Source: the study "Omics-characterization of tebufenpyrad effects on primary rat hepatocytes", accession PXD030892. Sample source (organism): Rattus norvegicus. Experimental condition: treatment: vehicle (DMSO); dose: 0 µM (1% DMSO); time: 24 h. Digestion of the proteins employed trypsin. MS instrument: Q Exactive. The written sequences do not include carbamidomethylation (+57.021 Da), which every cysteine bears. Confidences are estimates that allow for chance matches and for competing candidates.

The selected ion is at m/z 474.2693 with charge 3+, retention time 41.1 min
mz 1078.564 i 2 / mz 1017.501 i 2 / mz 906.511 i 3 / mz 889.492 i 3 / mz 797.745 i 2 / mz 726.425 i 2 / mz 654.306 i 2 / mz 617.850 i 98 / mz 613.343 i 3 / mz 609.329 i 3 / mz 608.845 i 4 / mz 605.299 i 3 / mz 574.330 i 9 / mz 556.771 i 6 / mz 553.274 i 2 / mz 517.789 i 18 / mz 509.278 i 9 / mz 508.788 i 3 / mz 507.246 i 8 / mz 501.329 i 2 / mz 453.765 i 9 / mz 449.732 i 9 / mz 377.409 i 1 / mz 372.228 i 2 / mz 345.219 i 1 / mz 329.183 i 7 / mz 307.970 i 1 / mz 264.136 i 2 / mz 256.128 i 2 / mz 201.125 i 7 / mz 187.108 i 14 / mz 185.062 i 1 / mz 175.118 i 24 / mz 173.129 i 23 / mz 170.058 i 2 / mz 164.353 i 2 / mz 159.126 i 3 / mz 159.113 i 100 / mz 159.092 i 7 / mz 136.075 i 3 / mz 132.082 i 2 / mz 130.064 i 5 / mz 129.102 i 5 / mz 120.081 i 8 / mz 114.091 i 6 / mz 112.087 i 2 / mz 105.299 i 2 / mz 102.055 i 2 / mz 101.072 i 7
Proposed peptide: SVSIQYLEAVRR
How sure: secure, 99%
Modified residues: none
Formula: C62H105N19O19
Monoisotopic mass: 1419.7834 Da
Bond coverage: 7 of 11
Labelled peaks: 101.072 imm(Q), 102.055 imm(E), 112.087 imm(R-17), 136.075 imm(Y), 159.113 a2, 173.129 internal-SI-28, 175.118 y1, 187.108 b2, 201.125 internal-SI, 256.128 b3-18, 329.183 internal-SIQ, 372.228 y6^2, 453.765 y7^2, 501.329 y4, 508.788 y8-18^2, 509.278 y8-17^2, 517.789 y8^2, 574.330 y9^2, 608.845 y10-18^2, 609.329 y10-17^2, 613.343 y5-17, 617.850 y10^2, 726.425 y6-17, 889.492 y7-17, 906.511 y7